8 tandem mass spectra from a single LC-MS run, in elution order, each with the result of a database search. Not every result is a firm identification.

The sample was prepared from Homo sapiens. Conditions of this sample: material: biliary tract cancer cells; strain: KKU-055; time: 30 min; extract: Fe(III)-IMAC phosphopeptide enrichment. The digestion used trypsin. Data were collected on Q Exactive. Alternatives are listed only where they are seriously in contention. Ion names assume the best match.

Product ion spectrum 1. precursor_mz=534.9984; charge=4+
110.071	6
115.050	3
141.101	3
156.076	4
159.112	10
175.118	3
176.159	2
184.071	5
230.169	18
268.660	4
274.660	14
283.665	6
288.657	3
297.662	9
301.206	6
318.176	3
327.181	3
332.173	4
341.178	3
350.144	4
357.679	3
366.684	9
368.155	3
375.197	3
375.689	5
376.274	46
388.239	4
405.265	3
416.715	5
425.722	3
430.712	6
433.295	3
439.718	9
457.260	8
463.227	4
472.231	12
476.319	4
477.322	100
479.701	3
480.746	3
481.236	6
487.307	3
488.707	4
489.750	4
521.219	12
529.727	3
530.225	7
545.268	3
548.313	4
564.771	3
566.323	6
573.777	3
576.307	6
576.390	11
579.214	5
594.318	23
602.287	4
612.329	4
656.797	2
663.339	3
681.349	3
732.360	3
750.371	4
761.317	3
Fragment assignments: 376.274 -> y1; 477.322 -> y2; 576.390 -> y3; 301.206 -> b1; 388.239 -> b2; 457.260 -> b3-H3PO4; 594.318 -> b4-H3PO4; 297.662 -> b4-H3PO4(2+); 681.349 -> b5-H3PO4; 761.317 -> b5-H2O; 341.178 -> b5-H3PO4(2+); 488.707 -> b7-H3PO4(2+); 579.214 -> b8-H2O(2+); 115.050 -> internal GG; 110.071 -> immonium H; 230.169 -> intact tag
ID: [TMT6plex]-ASS[Phospho]HSS[Phospho]QTQGGGSVTK[TMT6plex]
Confidence: 60%
Also possible: [TMT6plex]-ASSHS[Phospho]S[Phospho]QTQGGGSVTK[TMT6plex], 20%; [TMT6plex]-ASS[Phospho]HSSQT[Phospho]QGGGSVTK[TMT6plex], 5%
The doubt is over which residue is modified.
Species: Homo sapiens

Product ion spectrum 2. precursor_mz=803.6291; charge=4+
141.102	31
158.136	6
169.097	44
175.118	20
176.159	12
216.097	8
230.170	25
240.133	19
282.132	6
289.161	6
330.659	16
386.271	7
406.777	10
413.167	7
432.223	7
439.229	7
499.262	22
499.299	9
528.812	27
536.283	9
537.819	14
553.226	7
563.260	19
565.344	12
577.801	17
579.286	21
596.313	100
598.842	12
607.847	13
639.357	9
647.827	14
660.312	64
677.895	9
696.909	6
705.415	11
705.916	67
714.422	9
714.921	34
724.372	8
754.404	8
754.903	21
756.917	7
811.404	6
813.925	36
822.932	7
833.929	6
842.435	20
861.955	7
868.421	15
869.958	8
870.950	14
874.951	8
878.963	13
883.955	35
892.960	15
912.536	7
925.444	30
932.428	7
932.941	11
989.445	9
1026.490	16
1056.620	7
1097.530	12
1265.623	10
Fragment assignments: 175.118 -> y1; 563.260 -> y5; 282.132 -> y5(2+); 660.312 -> y6; 330.659 -> y6(2+); 932.428 -> y9; 989.445 -> y10; 386.271 -> b1; 577.801 -> b5(2+); 499.262 -> y5-CH4SO; 596.313 -> y6-CH4SO; 724.372 -> y7-CH4SO; 811.404 -> y8-CH4SO; 868.421 -> y9-CH4SO; 925.444 -> y10-CH4SO; 1026.490 -> y11-CH4SO; 1097.530 -> y12-CH4SO; 1265.623 -> y14-CH4SO; 406.777 -> b3-H3PO4(2+); 1056.620 -> b5-H3PO4; 528.812 -> b5-H3PO4(2+); 607.847 -> b7-H3PO4(2+); 647.827 -> b7-H2O(2+); 813.925 -> b11-H3PO4(2+); 842.435 -> b12-H3PO4(2+); 892.960 -> b13-H3PO4(2+); 932.941 -> b13-H2O(2+); 216.097 -> internal TGG; 240.133 -> internal PAA; 413.167 -> internal PAED; 230.170 -> intact tag
ID: [TMT6plex]-RK[TMT6plex]S[Phospho]EDGTPAEDGTPAATGGSQPPSM[Oxidation]GR
Confidence: 90%
Backbone bonds with an ion: 7 of 26; Species: Homo sapiens; Order not shown by the fragments: K2-D5, G6-T17, G19-Q21, P23-G26

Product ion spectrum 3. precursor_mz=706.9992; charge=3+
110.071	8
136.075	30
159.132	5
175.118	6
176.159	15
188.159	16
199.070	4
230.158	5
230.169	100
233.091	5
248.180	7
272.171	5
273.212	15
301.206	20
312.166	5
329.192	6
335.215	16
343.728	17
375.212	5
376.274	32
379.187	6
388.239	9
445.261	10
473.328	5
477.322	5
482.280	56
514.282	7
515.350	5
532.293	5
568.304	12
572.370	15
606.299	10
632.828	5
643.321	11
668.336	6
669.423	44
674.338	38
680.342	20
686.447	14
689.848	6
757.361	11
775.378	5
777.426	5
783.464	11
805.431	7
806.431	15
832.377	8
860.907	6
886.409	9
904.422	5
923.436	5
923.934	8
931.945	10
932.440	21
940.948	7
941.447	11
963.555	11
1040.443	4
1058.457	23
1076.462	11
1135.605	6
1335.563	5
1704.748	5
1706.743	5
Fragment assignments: 376.274 -> y1; 686.447 -> y4; 343.728 -> y4(2+); 963.555 -> y6; 482.280 -> y6(2+); 1135.605 -> y8; 568.304 -> y8(2+); 632.828 -> y9(2+); 689.848 -> y10(2+); 301.206 -> b1; 388.239 -> b2; 445.261 -> b3; 515.350 -> y2-NH3; 572.370 -> y3-NH3; 669.423 -> y4-NH3; 335.215 -> y4-NH3(2+); 783.464 -> y5-NH3; 860.907 -> y14-H3PO4(2+); 514.282 -> b4-H3PO4; 643.321 -> b5-H3PO4; 757.361 -> b6-H3PO4; 886.409 -> b7-H3PO4; 1058.457 -> b9-H3PO4; 1335.563 -> b11-H3PO4; 273.212 -> a1; 674.338 -> precursor-H3PO4(3+); 136.075 -> immonium Y; 230.169 -> intact tag
ID: [TMT6plex]-ASGS[Phospho]ENEGDYNPGRK[TMT6plex]
Confidence: 99%
Backbone bonds with an ion: 9 of 14; Species: Homo sapiens; Order not shown by the fragments: S4-E5, G8-D9, Y10-N11, P12-R14

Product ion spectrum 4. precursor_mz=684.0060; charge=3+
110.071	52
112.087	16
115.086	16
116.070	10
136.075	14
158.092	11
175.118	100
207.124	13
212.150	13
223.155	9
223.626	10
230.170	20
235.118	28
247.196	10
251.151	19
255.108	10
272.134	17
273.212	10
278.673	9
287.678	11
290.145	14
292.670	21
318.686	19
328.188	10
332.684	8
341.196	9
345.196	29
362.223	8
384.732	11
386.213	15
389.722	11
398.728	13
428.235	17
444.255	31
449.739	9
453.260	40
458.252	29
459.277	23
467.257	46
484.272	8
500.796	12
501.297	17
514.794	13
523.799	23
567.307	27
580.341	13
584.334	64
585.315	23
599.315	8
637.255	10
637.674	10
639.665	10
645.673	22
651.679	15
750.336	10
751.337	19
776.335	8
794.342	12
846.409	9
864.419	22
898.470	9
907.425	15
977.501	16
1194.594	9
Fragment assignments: 175.118 -> y1; 290.145 -> y2; 223.626 -> y3(2+); 345.196 -> b1; 501.297 -> b2; 251.151 -> b2(2+); 158.092 -> y1-NH3; 272.134 -> y2-H2O; 428.235 -> y3-H2O; 794.342 -> y6-NH3; 907.425 -> y7-NH3; 484.272 -> b2-NH3; 584.334 -> b3-H3PO4; 292.670 -> b3-H3PO4(2+); 341.196 -> b4-H3PO4(2+); 389.722 -> b5-H3PO4(2+); 458.252 -> b6-H3PO4(2+); 514.794 -> b7-H3PO4(2+); 207.124 -> internal PH-CO; 235.118 -> internal PH; 110.071 -> immonium H; 112.087 -> immonium R-NH3; 136.075 -> immonium Y; 230.170 -> intact tag
ID: [TMT6plex]-DRT[Phospho]PPHLLYSDRDR
Confidence: 95%
Backbone bonds with an ion: 5 of 13; Species: Homo sapiens; Order not shown by the fragments: T3-D11

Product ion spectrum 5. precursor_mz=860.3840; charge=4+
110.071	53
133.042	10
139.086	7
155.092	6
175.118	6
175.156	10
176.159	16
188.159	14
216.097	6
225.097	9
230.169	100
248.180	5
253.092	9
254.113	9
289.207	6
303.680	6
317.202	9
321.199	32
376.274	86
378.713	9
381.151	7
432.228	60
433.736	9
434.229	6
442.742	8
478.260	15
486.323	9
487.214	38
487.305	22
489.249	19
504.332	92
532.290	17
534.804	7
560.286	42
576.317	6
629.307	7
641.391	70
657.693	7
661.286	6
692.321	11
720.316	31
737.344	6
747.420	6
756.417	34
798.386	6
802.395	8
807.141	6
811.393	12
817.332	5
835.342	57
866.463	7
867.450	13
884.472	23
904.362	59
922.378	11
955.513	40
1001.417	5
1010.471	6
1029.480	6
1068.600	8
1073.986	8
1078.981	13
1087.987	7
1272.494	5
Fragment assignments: 376.274 -> y1; 504.332 -> y2; 641.391 -> y3; 321.199 -> y3(2+); 756.417 -> y4; 378.713 -> y4(2+); 884.472 -> y5; 442.742 -> y5(2+); 955.513 -> y6; 478.260 -> y6(2+); 1068.600 -> y7; 534.804 -> y7(2+); 657.693 -> y13(3+); 317.202 -> b1; 432.228 -> b2; 489.249 -> b3; 560.286 -> b4; 720.316 -> b5; 835.342 -> b6; 922.378 -> b7; 486.323 -> y2-H2O; 487.305 -> y2-NH3; 866.463 -> y5-H2O; 867.450 -> y5-NH3; 433.736 -> y5-H2O(2+); 434.229 -> y5-NH3(2+); 817.332 -> b6-H2O; 904.362 -> b7-H2O; 1001.417 -> b8-H2O; 289.207 -> a1; 532.290 -> a4; 692.321 -> a5; 216.097 -> internal SQ; 225.097 -> internal DH-CO; 253.092 -> internal DH; 381.151 -> internal QDH; 110.071 -> immonium H; 133.042 -> immonium C(cam); 230.169 -> intact tag
ID: [TMT6plex]-SDGAC[Carbamidomethyl]DSPS[Phospho]S[Phospho]DK[TMT6plex]ENSSQIAQDHQK[TMT6plex]
Confidence: 15%
Also possible: [TMT6plex]-SDGAC[Carbamidomethyl]DSPSS[Phospho]DK[TMT6plex]ENS[Phospho]SQIAQDHQK[TMT6plex], 15%; [TMT6plex]-SDGAC[Carbamidomethyl]DS[Phospho]PSS[Phospho]DK[TMT6plex]ENSSQIAQDHQK[TMT6plex], 10%; [TMT6plex]-SDGAC[Carbamidomethyl]DSPS[Phospho]SDK[TMT6plex]ENS[Phospho]SQIAQDHQK[TMT6plex], 10%
The doubt is over which residue is modified.

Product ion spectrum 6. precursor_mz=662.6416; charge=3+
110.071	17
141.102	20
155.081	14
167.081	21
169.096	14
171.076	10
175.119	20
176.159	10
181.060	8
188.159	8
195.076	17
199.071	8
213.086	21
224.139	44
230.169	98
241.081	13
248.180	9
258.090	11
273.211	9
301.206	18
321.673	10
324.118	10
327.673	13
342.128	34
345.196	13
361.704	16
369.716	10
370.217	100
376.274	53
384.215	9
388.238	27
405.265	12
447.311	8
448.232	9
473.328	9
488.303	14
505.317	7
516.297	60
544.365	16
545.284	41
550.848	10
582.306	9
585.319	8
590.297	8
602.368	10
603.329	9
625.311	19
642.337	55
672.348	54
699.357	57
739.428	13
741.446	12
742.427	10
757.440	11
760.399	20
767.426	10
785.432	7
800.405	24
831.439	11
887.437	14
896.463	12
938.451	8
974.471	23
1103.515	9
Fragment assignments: 175.119 -> y1; 448.232 -> y3; 545.284 -> y4; 642.337 -> y5; 321.673 -> y5(2+); 699.357 -> y6; 800.405 -> y7; 887.437 -> y8; 974.471 -> y9; 1103.515 -> y10; 301.206 -> b1; 388.238 -> b2; 516.297 -> b3; 603.329 -> b4; 625.311 -> y5-NH3; 585.319 -> b4-H2O; 672.348 -> b5-H3PO4; 785.432 -> b6-H3PO4; 273.211 -> a1; 488.303 -> a3; 230.169 -> intact tag
ID: [TMT6plex]-ASQSS[Phospho]LESSTGPPC[Carbamidomethyl]IR
Confidence: 95%
Backbone bonds with an ion: 13 of 15; Species: Homo sapiens; Order not shown by the fragments: S5-L6, C14-I15

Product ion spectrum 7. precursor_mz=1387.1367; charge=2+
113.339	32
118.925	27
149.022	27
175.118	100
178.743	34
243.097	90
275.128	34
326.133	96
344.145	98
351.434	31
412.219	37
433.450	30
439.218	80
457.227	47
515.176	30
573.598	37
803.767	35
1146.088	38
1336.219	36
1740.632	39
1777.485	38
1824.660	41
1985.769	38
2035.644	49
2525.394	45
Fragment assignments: 175.118 -> y1; 243.097 -> b2; 344.145 -> b3; 457.227 -> b4; 326.133 -> b3-H2O; 439.218 -> b4-H2O
ID: [Acetyl]-AETLSGLGDSGAAGAAALSSASS[Phospho]ETGTRR
Confidence: 10%
Also possible: [Acetyl]-AETLSGLGDSGAAGAAALSSASSET[Phospho]GTRR, 10%; [Acetyl]-AETLSGLGDSGAAGAAALSSAS[Phospho]SETGTRR, 10%; [Acetyl]-AETLSGLGDSGAAGAAALSS[Phospho]ASSETGTRR, 5%
The doubt is over which residue is modified.

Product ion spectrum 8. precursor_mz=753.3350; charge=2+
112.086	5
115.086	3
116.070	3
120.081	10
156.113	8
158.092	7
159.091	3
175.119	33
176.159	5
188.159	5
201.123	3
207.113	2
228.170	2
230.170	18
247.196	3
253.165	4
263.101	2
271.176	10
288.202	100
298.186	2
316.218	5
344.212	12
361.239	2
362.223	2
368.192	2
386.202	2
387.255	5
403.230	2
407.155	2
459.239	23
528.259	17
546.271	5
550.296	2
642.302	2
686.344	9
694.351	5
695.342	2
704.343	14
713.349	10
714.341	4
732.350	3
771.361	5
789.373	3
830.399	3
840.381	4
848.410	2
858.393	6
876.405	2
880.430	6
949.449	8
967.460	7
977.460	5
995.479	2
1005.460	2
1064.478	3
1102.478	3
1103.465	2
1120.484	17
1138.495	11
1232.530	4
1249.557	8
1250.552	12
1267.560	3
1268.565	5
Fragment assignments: 175.119 -> y1; 288.202 -> y2; 403.230 -> y3; 550.296 -> y4; 694.351 -> y6; 880.430 -> y7; 344.212 -> b1; 459.239 -> b2; 158.092 -> y1-NH3; 271.176 -> y2-NH3; 386.202 -> y3-NH3; 949.449 -> y8-H3PO4; 1064.478 -> y9-H3PO4; 528.259 -> b3-H3PO4; 714.341 -> b4-H3PO4; 771.361 -> b5-H3PO4; 858.393 -> b6-H3PO4; 1005.460 -> b7-H3PO4; 1120.484 -> b8-H3PO4; 316.218 -> a1; 704.343 -> precursor-H3PO4(2+); 263.101 -> internal FD; 407.155 -> internal GSFD; 112.086 -> immonium R-NH3; 120.081 -> immonium F; 159.091 -> immonium W; 230.170 -> intact tag
ID: [TMT6plex]-NDS[Phospho]WGSFDLR
Confidence: 95%
Backbone bonds with an ion: 8 of 9; Species: Homo sapiens; Order not shown by the fragments: G5-S6